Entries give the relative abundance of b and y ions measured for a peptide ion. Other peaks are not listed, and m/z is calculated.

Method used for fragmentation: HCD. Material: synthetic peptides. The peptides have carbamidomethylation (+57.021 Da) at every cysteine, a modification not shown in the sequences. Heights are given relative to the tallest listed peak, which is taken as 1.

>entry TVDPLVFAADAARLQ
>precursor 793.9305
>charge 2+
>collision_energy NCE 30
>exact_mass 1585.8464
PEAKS
962.505 = 1.00 = y9
815.437 = 0.42 = y8
744.400 = 0.31 = y7
1061.574 = 0.28 = y10
558.336 = 0.20 = y5
673.363 = 0.19 = y6
1271.711 = 0.18 = y12
625.356 = 0.17 = b6
316.150 = 0.16 = b3
636.359 = 0.14 = y12^2
201.123 = 0.13 = b2
526.287 = 0.13 = b5
1386.738 = 0.11 = y13
413.203 = 0.10 = b4
487.299 = 0.08 = y4
416.262 = 0.07 = y3
147.076 = 0.06 = y1
1174.658 = 0.05 = y11
260.160 = 0.04 = y2
772.424 = 0.04 = b7
843.461 = 0.02 = b8
1327.700 = 0.02 = b13
//

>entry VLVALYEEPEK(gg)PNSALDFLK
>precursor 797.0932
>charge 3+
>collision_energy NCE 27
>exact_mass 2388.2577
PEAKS
1004.541 = 1.00 = y9
213.160 = 0.88 = b2
736.891 = 0.86 = y12^2
947.465 = 0.60 = y15^2
1039.526 = 0.59 = y17^2
1089.060 = 0.52 = y18^2
1004.007 = 0.28 = y16^2
312.228 = 0.24 = b3
1472.774 = 0.24 = y12
865.933 = 0.21 = y14^2
383.265 = 0.19 = b4
801.412 = 0.13 = y13^2
502.774 = 0.11 = y9^2
147.113 = 0.10 = y1
1246.679 = 0.10 = y10
407.265 = 0.09 = y3
496.349 = 0.09 = b5
623.843 = 0.09 = y10^2
706.413 = 0.07 = y6
//

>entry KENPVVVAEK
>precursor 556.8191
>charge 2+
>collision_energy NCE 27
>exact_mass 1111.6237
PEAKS
984.536 = 1.00 = y9
855.493 = 0.91 = y8
741.451 = 0.81 = y7
966.525 = 0.39 = b9
147.113 = 0.32 = y1
347.193 = 0.28 = y3
258.145 = 0.26 = b2
766.446 = 0.26 = b7
837.483 = 0.25 = b8
372.188 = 0.24 = b3
446.261 = 0.24 = y4
276.155 = 0.20 = y2
667.377 = 0.20 = b6
545.329 = 0.13 = y5
568.309 = 0.08 = b5
383.727 = 0.06 = b7^2
419.245 = 0.06 = b8^2
644.398 = 0.05 = y6
334.192 = 0.04 = b6^2
371.229 = 0.04 = y7^2
428.250 = 0.04 = y8^2
//

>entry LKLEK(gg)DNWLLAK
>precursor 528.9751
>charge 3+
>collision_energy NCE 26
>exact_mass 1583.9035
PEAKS
444.318 = 1.00 = y4
672.370 = 0.93 = y10^2
331.234 = 0.70 = y3
218.150 = 0.63 = y2
630.397 = 0.59 = y5
736.417 = 0.55 = y11^2
242.186 = 0.52 = b2
147.113 = 0.41 = y1
551.306 = 0.39 = y8^2
571.304 = 0.30 = b8^2
421.243 = 0.25 = b6^2
478.264 = 0.25 = b7^2
484.313 = 0.22 = b4
627.846 = 0.22 = b9^2
744.440 = 0.21 = y6
859.467 = 0.20 = y7
363.729 = 0.19 = b5^2
615.828 = 0.18 = y9^2
355.270 = 0.11 = b3
315.702 = 0.10 = y5^2
684.388 = 0.10 = b10^2
719.906 = 0.10 = b11^2
841.478 = 0.08 = b6
955.521 = 0.08 = b7
372.724 = 0.05 = y6^2
726.451 = 0.05 = b5
1101.605 = 0.03 = y8
1141.600 = 0.03 = b8
1254.684 = 0.02 = b9
222.663 = 0.01 = y4^2
430.237 = 0.01 = y7^2
//